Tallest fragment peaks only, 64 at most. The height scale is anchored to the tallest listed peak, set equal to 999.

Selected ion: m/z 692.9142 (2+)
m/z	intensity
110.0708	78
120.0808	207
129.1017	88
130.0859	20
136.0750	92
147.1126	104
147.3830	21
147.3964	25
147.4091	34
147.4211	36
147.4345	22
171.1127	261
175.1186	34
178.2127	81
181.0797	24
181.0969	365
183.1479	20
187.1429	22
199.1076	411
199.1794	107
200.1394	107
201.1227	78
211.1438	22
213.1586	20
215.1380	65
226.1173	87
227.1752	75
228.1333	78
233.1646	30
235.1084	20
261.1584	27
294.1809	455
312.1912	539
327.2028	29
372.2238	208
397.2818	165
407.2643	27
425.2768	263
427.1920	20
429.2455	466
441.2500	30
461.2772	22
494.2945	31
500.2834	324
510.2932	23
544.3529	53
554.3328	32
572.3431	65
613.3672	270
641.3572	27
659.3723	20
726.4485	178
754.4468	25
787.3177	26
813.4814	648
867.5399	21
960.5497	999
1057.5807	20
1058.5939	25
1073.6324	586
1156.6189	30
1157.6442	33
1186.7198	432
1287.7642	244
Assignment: PTLLFSLLAGPQK, very high, 99%
Modified residues: none
Molecular formula: C66H109N15O17
Intensity explained: 89%
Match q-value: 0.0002
Neutral mass: 1383.814 Da
Residues whose order the peaks leave open: P11-Q12
Peak labels: 147.1126 = y1, 372.2238 = y3, 429.2455 = y4, 500.2834 = y5, 613.3672 = y6, 726.4485 = y7, 813.4814 = y8, 960.5497 = y9, 1073.6324 = y10, 1186.7198 = y11, 1287.7642 = y12, 199.1076 = b2, 312.1912 = b3, 425.2768 = b4, 572.3431 = b5, 659.3723 = b6, 129.1017 = y1-H2O, 130.0859 = y1-NH3, 181.0969 = b2-H2O, 294.1809 = b3-H2O, 407.2643 = b4-H2O, 554.3328 = b5-H2O, 754.4468 = b7-H2O, 867.5399 = b8-H2O, 171.1127 = a2, 397.2818 = a4, 544.3529 = a5, 187.1429 = int(TL-CO), 199.1794 = int(LL-CO), 201.1227 = int(SL), 215.1380 = int(TL), 226.1173 = int(PQ), 227.1752 = int(LL), 233.1646 = int(LF-CO), 235.1084 = int(FS), 261.1584 = int(LF), 461.2772 = int(LLFS), 120.0808 = imm. F

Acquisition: Experimental condition: run type: standard; material: synthetic tryptic peptide pool. Fragmentation by HCD; spectra measured on Orbitrap Fusion ETD. No biological sample was used; the peptides were synthesised.